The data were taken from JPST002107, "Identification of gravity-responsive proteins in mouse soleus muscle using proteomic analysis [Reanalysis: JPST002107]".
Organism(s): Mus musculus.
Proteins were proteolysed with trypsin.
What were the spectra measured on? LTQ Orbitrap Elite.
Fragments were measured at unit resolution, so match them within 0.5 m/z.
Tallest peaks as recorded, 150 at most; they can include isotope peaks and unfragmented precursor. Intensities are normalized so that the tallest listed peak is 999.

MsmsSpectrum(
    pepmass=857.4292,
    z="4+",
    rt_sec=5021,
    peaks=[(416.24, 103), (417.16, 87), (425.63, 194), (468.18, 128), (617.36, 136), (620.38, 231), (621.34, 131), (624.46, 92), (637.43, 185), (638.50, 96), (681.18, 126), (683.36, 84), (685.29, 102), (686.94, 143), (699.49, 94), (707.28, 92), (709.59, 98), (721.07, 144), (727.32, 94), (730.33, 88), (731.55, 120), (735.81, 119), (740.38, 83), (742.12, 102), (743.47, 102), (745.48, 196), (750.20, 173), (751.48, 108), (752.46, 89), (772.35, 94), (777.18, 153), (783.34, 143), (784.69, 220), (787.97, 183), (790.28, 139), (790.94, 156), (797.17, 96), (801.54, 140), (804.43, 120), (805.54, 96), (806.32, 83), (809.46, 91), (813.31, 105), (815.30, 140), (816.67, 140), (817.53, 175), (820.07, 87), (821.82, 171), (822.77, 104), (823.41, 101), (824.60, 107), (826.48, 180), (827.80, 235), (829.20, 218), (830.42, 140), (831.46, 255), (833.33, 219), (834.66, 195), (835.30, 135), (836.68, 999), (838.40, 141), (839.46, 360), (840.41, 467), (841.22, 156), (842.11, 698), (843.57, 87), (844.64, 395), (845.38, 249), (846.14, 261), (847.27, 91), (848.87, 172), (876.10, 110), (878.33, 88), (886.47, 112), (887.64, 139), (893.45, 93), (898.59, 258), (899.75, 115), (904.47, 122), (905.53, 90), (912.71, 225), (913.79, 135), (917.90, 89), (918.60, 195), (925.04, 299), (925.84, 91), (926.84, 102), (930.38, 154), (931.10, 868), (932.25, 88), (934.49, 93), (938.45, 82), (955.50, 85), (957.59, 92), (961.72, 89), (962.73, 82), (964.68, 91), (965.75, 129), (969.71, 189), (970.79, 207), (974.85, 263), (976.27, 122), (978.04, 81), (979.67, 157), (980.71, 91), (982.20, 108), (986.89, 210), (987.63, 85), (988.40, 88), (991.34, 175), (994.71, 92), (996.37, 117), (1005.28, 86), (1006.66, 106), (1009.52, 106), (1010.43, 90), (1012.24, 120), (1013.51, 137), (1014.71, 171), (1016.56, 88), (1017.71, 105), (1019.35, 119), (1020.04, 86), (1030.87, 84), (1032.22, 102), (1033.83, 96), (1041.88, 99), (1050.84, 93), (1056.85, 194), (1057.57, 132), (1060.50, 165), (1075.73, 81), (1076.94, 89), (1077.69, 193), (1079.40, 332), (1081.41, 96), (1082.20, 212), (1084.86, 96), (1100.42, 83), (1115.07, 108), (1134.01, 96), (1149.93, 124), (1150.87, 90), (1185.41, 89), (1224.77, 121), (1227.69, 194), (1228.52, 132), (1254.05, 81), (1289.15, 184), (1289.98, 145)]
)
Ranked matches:
- C[+57.0215]VIKHPN[+0.9840]GTQETILLNHTFNETQIEWFR: moderate
- C[+57.0215]VIKHPNGTQETILLN[+0.9840]HTFNETQIEWFR: very low
Precursor neutral mass: 3425.688 Da
Fragment ions under the best match: 637.43 (y4) | 878.33 (y6) | 1289.15 (y21²⁺) | 1224.77 (b21²⁺) | 931.10 (b24³⁺) | 844.64 (b15-H2O²⁺ or b22-H2O³⁺) | 638.50 (y4+i)